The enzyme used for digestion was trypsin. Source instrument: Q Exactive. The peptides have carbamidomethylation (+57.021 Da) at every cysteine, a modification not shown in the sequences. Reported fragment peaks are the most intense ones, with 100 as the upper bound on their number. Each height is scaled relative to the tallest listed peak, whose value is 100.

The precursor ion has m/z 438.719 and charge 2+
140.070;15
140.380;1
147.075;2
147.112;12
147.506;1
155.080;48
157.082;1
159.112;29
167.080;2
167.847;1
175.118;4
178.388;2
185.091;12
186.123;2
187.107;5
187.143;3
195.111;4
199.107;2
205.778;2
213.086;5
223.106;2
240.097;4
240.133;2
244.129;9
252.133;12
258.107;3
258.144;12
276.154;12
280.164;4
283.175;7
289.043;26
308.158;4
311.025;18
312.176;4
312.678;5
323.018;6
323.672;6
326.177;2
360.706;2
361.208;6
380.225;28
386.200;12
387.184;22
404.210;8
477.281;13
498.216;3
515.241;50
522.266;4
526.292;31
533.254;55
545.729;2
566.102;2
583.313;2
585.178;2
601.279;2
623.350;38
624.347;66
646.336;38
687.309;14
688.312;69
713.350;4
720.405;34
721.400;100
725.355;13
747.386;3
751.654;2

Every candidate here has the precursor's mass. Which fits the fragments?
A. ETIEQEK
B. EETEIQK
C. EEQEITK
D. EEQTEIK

A
How many b and y ions match? 8 for A, 2 for B, 2 for C and 2 for D.

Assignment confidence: 0.99
Labelled peaks: 147.112: y1, 213.086: b2-H2O, 258.144: y2-H2O, 276.154: y2, 323.672: y5++, 386.200: y3-H2O, 387.184: y3-NH3, 404.210: y3, 515.241: y4-H2O, 533.254: y4, 601.279: b5, 646.336: y5, 747.386: y6